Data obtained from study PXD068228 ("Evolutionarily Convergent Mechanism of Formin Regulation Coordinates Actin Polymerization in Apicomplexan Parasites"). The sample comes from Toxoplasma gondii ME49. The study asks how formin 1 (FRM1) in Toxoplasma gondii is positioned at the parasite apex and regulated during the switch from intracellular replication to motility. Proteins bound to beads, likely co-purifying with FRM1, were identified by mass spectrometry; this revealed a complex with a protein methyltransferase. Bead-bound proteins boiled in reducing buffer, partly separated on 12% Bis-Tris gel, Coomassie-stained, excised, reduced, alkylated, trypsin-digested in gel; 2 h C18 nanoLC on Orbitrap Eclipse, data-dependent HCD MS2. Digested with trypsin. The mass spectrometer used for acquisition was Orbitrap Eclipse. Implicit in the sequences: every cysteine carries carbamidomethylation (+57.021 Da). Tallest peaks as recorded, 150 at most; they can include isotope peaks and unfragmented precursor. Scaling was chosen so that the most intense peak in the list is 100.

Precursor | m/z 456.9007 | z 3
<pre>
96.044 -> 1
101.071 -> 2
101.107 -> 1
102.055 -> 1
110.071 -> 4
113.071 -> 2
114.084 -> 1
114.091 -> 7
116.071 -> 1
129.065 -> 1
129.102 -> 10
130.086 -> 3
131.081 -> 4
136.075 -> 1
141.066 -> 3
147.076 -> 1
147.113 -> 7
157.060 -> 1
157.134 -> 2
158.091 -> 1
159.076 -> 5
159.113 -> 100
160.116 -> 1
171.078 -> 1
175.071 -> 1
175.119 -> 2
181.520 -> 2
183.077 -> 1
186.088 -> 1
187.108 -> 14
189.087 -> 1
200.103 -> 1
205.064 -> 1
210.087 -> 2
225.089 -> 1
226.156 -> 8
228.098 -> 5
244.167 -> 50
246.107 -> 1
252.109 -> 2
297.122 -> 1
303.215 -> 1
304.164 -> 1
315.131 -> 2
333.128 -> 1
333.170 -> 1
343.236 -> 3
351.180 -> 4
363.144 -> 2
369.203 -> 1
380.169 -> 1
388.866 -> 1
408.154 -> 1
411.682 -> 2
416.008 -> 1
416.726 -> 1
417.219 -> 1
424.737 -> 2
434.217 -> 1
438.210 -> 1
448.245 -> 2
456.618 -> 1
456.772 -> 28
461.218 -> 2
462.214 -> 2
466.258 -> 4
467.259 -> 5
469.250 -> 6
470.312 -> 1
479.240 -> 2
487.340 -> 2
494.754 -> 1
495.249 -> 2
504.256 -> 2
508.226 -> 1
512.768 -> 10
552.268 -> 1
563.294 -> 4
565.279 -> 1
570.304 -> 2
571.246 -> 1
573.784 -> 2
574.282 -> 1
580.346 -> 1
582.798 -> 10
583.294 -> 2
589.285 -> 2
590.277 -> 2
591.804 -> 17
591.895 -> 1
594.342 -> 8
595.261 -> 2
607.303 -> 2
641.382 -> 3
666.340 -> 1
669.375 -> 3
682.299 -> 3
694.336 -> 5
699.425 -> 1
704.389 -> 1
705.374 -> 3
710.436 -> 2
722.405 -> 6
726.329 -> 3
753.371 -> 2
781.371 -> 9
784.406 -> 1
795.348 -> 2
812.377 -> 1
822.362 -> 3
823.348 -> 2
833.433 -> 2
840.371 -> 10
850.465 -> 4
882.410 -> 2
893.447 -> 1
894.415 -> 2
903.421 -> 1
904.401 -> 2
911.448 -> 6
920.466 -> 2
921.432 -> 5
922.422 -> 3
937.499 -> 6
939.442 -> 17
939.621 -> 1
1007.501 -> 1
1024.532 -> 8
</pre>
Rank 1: SVGTSSQQHNVPK
How sure: 99%
Modifications: none; Elemental formula: C56H93N19O21; Calculated monoisotopic mass: 1367.6793 Da; Bond coverage: 10 of 12; Protein match: Eukaryotic initiation factor-3, subunit 5, putative (TGME49_228190, A0A125YGE0); Protein positions: 8-20; Species: Toxoplasma gondii; Residues the ladder does not order: S1-V2, H9-N10
Fragment annotation:
- y(1), 147.113
- y(2), 244.167
- y(3), 343.236
- y(5), 594.342
- y(6), 722.405
- y(7), 850.465
- y(8), 937.499
- y(8)^2, 469.250
- y(9), 1024.532
- y(9)^2, 512.768
- y(10)^2, 563.294
- y(11)^2, 591.804
- b(2), 187.108
- y(1)-NH3, 130.086
- y(2)-H2O, 226.156
- y(6)-NH3, 705.374
- y(7)-NH3, 833.433
- y(7)-NH3^2, 417.219
- y(8)-NH3, 920.466
- y(9)-NH3, 1007.501
- y(9)-NH3^2, 504.256
- y(11)-H2O^2, 582.798
- b(9)-H2O, 894.415
- a(2), 159.113
- int. SS-CO, 147.076
- int. GT, 159.076
- int. TS-H2O, 171.078
- int. SS, 175.071
- int. TS, 189.087
- int. HNV, 351.180
- int. QHN, 380.169
- int. QHNV, 479.240
- imm(Q), 101.071
- imm(K), 101.107
- imm(H), 110.071
- a(2) M+1, 160.116
- y(11)-H2O^2 M+1, 583.294